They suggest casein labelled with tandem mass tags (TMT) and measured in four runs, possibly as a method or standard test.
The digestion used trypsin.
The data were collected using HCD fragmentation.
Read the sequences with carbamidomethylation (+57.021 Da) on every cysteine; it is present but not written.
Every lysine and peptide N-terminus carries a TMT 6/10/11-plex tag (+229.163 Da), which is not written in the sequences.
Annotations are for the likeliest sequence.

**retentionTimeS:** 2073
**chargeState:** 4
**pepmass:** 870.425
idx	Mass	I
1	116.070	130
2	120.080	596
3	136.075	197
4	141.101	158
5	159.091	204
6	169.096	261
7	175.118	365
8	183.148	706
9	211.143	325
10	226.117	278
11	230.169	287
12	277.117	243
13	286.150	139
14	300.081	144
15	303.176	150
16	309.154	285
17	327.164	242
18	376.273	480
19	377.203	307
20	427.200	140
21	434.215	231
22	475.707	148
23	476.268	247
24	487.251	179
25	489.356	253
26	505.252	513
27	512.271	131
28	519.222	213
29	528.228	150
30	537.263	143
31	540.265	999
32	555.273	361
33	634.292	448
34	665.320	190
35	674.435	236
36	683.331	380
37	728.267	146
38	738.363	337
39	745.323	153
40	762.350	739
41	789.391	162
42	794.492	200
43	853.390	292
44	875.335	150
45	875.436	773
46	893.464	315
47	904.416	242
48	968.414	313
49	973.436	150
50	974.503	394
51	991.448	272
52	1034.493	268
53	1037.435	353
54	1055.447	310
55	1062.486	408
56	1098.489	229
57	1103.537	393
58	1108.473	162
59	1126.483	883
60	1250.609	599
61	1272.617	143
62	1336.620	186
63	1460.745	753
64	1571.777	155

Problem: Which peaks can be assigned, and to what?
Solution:
175.118	y1
303.176	y2
434.215	y3
505.252	y4
634.292	y5
762.350	y6
875.436	y7
974.503	y8
1103.537	y9
1250.609	y10
1460.745	y12
377.203	b1
540.265	b2
738.363	b4
853.390	b5
968.414	b6
1055.447	b7
1126.483	b8
1336.620	b10
286.150	y2-NH3
745.323	y6-NH3
1571.777	y13-NH3
476.268	b2-CH4SO
789.391	b5-CH4SO
904.416	b6-CH4SO
991.448	b7-CH4SO
1037.435	b7-H2O
1062.486	b8-CH4SO
1108.473	b8-H2O
1272.617	b10-CH4SO
512.271	a2
1098.489	a8
141.101	internal-AP-CO
169.096	internal-AP
183.148	internal-PL-CO
211.143	internal-PL
226.117	internal-QP
277.117	internal-FE
327.164	internal-PAGT
487.251	internal-PLFE
555.273	internal-PAGTLD
120.080	F immonium
136.075	Y immonium
230.169	cleaved tag

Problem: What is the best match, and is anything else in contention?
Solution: M(+15.99)YPTDDSAPLPAGTLDQPLFEVIQEAMQR (0.99)

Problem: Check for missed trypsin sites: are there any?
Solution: The peptide contains none.

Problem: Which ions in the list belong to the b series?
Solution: b1, b2, b4, b5, b6, b7, b8 and b10.